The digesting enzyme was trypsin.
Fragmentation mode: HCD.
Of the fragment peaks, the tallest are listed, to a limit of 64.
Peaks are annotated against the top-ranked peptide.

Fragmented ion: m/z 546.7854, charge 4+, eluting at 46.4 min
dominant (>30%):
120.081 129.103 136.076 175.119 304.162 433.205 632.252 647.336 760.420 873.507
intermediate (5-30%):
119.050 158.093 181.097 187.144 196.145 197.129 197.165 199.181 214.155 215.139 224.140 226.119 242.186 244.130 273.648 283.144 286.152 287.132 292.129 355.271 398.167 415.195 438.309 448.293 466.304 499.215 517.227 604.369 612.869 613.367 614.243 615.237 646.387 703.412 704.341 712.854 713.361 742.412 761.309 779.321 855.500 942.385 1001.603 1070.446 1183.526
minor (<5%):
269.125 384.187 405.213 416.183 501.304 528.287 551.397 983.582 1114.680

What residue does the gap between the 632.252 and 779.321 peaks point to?
The residue mass of phenylalanine (F) is 147.068, which matches the gap of 147.069.

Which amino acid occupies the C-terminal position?
R, that is, arginine.

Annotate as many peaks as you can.
175.119 y1
304.162 y2
433.205 y3
273.648 y4++
647.336 y5
760.420 y6
873.507 y7
1001.603 y8
501.304 y8++
1114.680 y9
703.412 y11++
244.130 b2
517.227 b5
632.252 b6
779.321 b7
942.385 b8
1070.446 b9
1183.526 b10
712.854 b12++
158.093 y1-NH3
286.152 y2-H2O
287.132 y2-NH3
415.195 y3-H2O
742.412 y6-H2O
855.500 y7-H2O
983.582 y8-H2O
612.869 y10-H2O++
613.367 y10-NH3++
226.119 b2-H2O
283.144 b3-H2O
384.187 b4-H2O
499.215 b5-H2O
614.243 b6-H2O
761.309 b7-H2O
704.341 b12-NH3++
187.144 internal LT-CO
197.129 internal LT-H2O
215.139 internal LT
242.186 internal LK
292.129 internal YQ
355.271 internal LKI
405.213 internal YQL
120.081 imm(F)
136.076 imm(Y)
713.361 b12++ M+1

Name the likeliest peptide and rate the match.
KDGTDDFYQLKILTLEER - 99%

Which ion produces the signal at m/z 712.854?
The signal at m/z 712.854 corresponds to b12++, namely the first 12 residues (KDGTDDFYQLKI), charge 2+.

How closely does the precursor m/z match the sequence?
With a calculated m/z of 546.7850, the error comes to +0.7 ppm.

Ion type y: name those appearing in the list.
y1, y2, y3, y4, y5, y6, y7, y8, y9 and y11.

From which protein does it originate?
Serine/threonine-protein kinase 40 (STK40, Q8N2I9), residues 56 to 73.